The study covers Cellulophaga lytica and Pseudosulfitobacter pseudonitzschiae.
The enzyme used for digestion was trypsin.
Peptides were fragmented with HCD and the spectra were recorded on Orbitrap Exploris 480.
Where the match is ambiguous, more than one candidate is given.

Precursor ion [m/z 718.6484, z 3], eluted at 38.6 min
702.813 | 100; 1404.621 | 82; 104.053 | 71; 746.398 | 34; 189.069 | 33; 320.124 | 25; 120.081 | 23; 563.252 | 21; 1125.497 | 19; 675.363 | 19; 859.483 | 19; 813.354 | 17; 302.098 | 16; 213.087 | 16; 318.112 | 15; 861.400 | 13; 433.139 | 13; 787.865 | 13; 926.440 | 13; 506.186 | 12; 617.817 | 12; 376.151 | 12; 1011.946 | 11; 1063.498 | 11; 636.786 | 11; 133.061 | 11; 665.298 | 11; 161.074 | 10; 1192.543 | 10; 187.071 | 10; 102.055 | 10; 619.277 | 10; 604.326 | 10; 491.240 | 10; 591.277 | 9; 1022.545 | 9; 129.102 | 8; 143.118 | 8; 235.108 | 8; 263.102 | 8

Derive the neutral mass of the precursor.
2152.923 Da, the result of (m/z minus 1.00728) times 3.

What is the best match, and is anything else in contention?
#1 MGEDFGIPDEHIRFDDFGG (confidence 99%)

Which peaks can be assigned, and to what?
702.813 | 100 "y12^2"; 1404.621 | 82 "y12"; 104.053 | 71 "imm. M"; 746.398 | 34 "none"; 189.069 | 33 "b2"; 320.124 | 25 "DFG internal"; 120.081 | 23 "imm. F"; 563.252 | 21 "none"; 1125.497 | 19 "none"; 675.363 | 19 "none"; 859.483 | 19 "none"; 813.354 | 17 "y7"; 302.098 | 16 "GED internal"; 213.087 | 16 "PD internal"; 318.112 | 15 "b3"; 861.400 | 13 "y15^2"; 433.139 | 13 "b4"; 787.865 | 13 "y14^2"; 926.440 | 13 "y8"; 506.186 | 12 "none"; 617.817 | 12 "none"; 376.151 | 12 "none"; 1011.946 | 11 "y18^2"; 1063.498 | 11 "y9"; 636.786 | 11 "none"; 133.061 | 11 "y2"; 665.298 | 11 "none"; 161.074 | 10 "a2"; 1192.543 | 10 "y10"; 187.071 | 10 "GE internal"; 102.055 | 10 "imm. E"; 619.277 | 10 "none"; 604.326 | 10 "none"; 491.240 | 10 "none"; 591.277 | 9 "none"; 1022.545 | 9 "none"; 129.102 | 8 "none"; 143.118 | 8 "none"; 235.108 | 8 "DF-28 internal"; 263.102 | 8 "DF internal"
Likely also present: SDPDYLAALMANR (2+, m/z 718.85): y4 491.240, y5 604.326, y6 675.363, y7 746.398, y8 859.483, y9 1022.545